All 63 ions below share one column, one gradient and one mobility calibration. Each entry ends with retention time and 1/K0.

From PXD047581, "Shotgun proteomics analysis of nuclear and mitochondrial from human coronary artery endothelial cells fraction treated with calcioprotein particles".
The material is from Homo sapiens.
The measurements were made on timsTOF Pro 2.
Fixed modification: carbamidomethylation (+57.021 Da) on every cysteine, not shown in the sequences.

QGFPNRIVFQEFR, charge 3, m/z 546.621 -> 1/K0 0.818, RT 33.3 min
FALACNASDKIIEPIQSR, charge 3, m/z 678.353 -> 1/K0 0.915, RT 31.8 min
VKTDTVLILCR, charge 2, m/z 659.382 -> 1/K0 0.985, RT 22.9 min
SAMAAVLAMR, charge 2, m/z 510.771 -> 1/K0 0.885, RT 28.7 min
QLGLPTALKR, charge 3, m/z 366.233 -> 1/K0 0.741, RT 20.7 min
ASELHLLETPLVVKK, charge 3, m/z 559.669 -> 1/K0 0.854, RT 30.1 min
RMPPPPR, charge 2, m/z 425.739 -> 1/K0 0.794, RT 7.5 min
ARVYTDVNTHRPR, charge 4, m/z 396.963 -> 1/K0 0.701, RT 7.9 min
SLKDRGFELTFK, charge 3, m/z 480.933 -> 1/K0 0.796, RT 22.8 min
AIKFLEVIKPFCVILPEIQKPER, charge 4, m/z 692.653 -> 1/K0 0.961, RT 48.5 min
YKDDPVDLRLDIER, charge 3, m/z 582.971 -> 1/K0 0.883, RT 27.6 min
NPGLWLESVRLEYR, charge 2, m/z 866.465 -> 1/K0 1.111, RT 40.0 min
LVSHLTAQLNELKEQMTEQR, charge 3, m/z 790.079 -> 1/K0 1.003, RT 33.3 min
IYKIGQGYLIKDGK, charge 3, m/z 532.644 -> 1/K0 0.830, RT 19.3 min
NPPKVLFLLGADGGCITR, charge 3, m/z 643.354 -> 1/K0 0.844, RT 40.7 min
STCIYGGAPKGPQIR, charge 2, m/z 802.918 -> 1/K0 1.074, RT 16.5 min
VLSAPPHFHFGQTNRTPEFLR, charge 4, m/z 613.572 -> 1/K0 0.909, RT 29.6 min
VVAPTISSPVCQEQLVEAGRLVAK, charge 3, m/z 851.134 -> 1/K0 1.062, RT 39.3 min
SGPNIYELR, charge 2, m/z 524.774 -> 1/K0 0.836, RT 21.3 min
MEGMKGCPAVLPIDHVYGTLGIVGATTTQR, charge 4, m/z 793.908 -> 1/K0 1.067, RT 43.3 min
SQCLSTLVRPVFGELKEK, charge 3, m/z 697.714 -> 1/K0 0.969, RT 34.1 min
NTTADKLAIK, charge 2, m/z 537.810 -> 1/K0 0.883, RT 10.0 min
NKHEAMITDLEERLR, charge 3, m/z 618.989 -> 1/K0 0.908, RT 22.8 min
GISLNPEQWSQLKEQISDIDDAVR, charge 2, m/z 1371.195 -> 1/K0 1.343, RT 47.6 min
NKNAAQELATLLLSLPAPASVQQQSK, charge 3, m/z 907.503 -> 1/K0 1.011, RT 51.3 min
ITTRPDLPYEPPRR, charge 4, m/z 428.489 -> 1/K0 0.781, RT 17.2 min
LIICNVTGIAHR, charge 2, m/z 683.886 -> 1/K0 1.019, RT 25.3 min
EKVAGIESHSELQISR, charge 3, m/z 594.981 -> 1/K0 0.825, RT 15.8 min
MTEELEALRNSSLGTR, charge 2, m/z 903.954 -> 1/K0 1.153, RT 26.1 min
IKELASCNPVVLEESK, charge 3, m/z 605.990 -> 1/K0 0.843, RT 22.8 min
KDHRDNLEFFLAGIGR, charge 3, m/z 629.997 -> 1/K0 0.839, RT 34.8 min
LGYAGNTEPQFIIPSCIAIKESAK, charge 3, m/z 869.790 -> 1/K0 1.083, RT 41.5 min
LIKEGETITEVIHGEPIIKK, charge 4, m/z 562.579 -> 1/K0 0.816, RT 29.1 min
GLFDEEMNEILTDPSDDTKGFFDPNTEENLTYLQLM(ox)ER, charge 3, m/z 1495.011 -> 1/K0 1.232, RT 51.9 min
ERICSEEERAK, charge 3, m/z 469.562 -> 1/K0 0.738, RT 7.0 min
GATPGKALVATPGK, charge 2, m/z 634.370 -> 1/K0 0.970, RT 11.2 min
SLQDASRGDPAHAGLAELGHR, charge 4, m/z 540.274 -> 1/K0 0.827, RT 17.9 min
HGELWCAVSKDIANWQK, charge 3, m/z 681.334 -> 1/K0 0.958, RT 35.9 min
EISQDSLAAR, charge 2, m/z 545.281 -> 1/K0 0.855, RT 12.5 min
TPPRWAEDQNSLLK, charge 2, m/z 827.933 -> 1/K0 1.049, RT 22.0 min
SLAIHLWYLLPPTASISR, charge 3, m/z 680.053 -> 1/K0 0.876, RT 49.5 min
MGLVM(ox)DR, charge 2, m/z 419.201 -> 1/K0 0.778, RT 12.2 min
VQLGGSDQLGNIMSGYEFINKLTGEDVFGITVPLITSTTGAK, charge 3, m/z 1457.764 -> 1/K0 1.226, RT 54.0 min
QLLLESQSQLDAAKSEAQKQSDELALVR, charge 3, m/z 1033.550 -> 1/K0 1.107, RT 37.3 min
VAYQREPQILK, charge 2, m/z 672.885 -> 1/K0 0.974, RT 14.7 min
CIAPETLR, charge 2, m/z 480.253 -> 1/K0 0.827, RT 15.4 min
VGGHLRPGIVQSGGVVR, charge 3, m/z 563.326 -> 1/K0 0.871, RT 14.3 min
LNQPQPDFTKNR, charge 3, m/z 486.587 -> 1/K0 0.791, RT 12.3 min
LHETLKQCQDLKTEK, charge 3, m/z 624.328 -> 1/K0 0.896, RT 8.4 min
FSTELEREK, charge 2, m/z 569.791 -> 1/K0 0.909, RT 10.5 min
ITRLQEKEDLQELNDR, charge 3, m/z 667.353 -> 1/K0 0.901, RT 16.0 min
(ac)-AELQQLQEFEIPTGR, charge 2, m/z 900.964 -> 1/K0 1.122, RT 49.1 min
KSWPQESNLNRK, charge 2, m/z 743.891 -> 1/K0 1.001, RT 9.3 min
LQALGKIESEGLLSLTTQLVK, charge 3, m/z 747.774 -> 1/K0 0.908, RT 48.8 min
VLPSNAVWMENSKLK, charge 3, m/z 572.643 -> 1/K0 0.875, RT 27.0 min
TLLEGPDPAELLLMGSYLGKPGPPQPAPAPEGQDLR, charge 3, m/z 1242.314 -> 1/K0 1.164, RT 51.5 min
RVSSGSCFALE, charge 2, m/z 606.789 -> 1/K0 0.891, RT 18.6 min
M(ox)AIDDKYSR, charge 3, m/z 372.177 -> 1/K0 0.708, RT 8.9 min
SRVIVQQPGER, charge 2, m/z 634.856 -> 1/K0 0.916, RT 8.9 min
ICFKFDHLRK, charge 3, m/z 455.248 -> 1/K0 0.747, RT 15.7 min
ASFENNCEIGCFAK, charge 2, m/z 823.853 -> 1/K0 1.039, RT 24.5 min
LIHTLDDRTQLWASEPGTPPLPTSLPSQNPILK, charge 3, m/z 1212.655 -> 1/K0 1.145, RT 45.3 min
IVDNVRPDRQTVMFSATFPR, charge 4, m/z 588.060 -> 1/K0 0.856, RT 30.9 min